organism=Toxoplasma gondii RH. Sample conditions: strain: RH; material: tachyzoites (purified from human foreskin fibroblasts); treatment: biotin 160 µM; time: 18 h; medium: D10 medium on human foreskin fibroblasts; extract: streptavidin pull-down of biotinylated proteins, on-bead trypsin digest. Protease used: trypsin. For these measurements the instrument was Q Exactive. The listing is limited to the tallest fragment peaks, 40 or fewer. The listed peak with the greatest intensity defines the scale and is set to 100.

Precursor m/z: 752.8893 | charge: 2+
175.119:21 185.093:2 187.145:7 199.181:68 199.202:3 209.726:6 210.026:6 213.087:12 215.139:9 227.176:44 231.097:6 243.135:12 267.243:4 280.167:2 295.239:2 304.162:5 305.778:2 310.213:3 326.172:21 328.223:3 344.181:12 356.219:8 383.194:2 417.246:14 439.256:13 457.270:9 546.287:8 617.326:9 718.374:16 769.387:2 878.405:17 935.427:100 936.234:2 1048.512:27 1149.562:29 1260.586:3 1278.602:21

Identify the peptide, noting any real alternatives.
ILETLGC[+57.0215]TAELER
Probability correct: 0.99

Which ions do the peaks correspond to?
175.119 -> y1; 187.145 -> int TL-CO; 199.181 -> a2; 213.087 -> int ET-H2O; 215.139 -> int TL; 227.176 -> b2; 231.097 -> int ET; 243.135 -> int LE; 304.162 -> y2; 326.172 -> int LET-H2O; 328.223 -> a3; 344.181 -> int LET; 356.219 -> b3; 417.246 -> y3; 439.256 -> b4-H2O; 457.270 -> b4; 546.287 -> y4; 617.326 -> y5; 718.374 -> y6; 769.387 -> b7-H2O; 878.405 -> y7; 935.427 -> y8; 1048.512 -> y9; 1149.562 -> y10; 1260.586 -> y11-H2O; 1278.602 -> y11

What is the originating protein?
Ribosomal protein RPL4 (TGVEG_309120, A0A125YJY9), residues 202 to 214 (shared; other genes: 1).